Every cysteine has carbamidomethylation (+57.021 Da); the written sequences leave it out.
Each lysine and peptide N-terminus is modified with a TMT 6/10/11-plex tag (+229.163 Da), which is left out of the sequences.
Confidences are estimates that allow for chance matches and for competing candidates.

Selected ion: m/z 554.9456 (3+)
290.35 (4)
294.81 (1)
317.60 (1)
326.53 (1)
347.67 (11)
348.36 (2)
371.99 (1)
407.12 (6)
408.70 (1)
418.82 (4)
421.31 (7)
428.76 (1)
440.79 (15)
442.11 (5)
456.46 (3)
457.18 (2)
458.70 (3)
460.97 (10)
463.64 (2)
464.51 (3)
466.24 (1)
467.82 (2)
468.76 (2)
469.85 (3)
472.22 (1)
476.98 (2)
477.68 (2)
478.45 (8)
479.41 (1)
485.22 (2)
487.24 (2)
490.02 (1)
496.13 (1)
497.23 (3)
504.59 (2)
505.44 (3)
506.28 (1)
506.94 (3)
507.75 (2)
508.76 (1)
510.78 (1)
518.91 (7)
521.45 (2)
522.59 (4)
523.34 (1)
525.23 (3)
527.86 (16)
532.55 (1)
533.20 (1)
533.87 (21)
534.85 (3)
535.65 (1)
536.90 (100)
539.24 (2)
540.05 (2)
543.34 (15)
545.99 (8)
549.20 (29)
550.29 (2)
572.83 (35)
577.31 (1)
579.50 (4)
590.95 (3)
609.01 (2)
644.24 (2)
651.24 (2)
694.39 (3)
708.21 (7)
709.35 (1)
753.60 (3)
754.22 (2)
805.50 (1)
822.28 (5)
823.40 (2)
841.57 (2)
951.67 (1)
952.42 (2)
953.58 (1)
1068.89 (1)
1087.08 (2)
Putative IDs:
#1 LVHDFNGTM(+15.99)NNR: high
PTMs: oxidation on M9
Chemical formula: C67[13C]4H112N21[15N]O22S
Calculated mass: 1661.8147 Da
Error: +0.2 ppm
Backbone bonds with an ion: 7 of 11
Source protein: Vacuolar protein sorting-associated protein 45 (VPS45, P38932)
Observed mass: 1661.815 Da
Labelled peaks:
y6 708.21
y7 +N 822.28
y11+++ 440.79
b2 +LV 442.11
b3 +H 579.50
b3++ 290.35
b4 +D 694.39
b4++ 347.67
b5++ +F 421.31
b6++ +N 478.45
b7++ +G 506.94
y9-H2O++ 533.87
p-H2O+++ 549.20
y6 13C 709.35

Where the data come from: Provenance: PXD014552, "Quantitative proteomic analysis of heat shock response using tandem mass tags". The sample originates from Saccharomyces cerevisiae. Low-resolution MS/MS; allow 0.5 m/z on fragment masses.